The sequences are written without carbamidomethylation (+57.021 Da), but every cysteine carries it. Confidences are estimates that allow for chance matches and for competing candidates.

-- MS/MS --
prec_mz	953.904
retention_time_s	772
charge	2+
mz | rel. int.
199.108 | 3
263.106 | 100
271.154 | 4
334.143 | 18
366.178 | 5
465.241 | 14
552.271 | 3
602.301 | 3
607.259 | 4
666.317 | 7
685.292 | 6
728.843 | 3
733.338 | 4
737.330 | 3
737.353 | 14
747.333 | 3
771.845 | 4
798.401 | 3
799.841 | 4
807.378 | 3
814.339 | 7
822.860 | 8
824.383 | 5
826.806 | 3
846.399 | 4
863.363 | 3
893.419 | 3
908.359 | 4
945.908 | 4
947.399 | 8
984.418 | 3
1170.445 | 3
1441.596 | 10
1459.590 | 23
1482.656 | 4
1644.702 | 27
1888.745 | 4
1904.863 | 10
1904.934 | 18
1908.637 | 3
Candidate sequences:
- HDIVSNASCTTNCLAPM[+15.9949] | 95%
Mods: oxidation on M17
Cleavages seen: 10 of 16
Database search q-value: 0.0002
Protein's organism: Akkermansia muciniphila
Termini: one end was not made by the enzyme
Labelled peaks: 263.106 (y2), 1644.702 (b15), 334.143 (y3), 465.241 (b4), 737.353 (b7), 822.860 (b15++), 666.317 (b6), 814.339 (b15-NH3++), 366.178 (b3), 824.383 (b8), 607.259 (y5), 199.108 (y2-CH4SO), 552.271 (b5), 807.378 (b8-NH3), 984.418 (b9), 1170.445 (y10)

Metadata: The sample was sourced from Akkermansia muciniphila ATCC BAA-835. Conditions of this sample: strain: ATCC BAA-835; treatment: monoculture; medium: BHI base medium; material: cell pellet; time: 24 h. Proteolysis was carried out with trypsin. The instrument in this experiment was timsTOF Pro.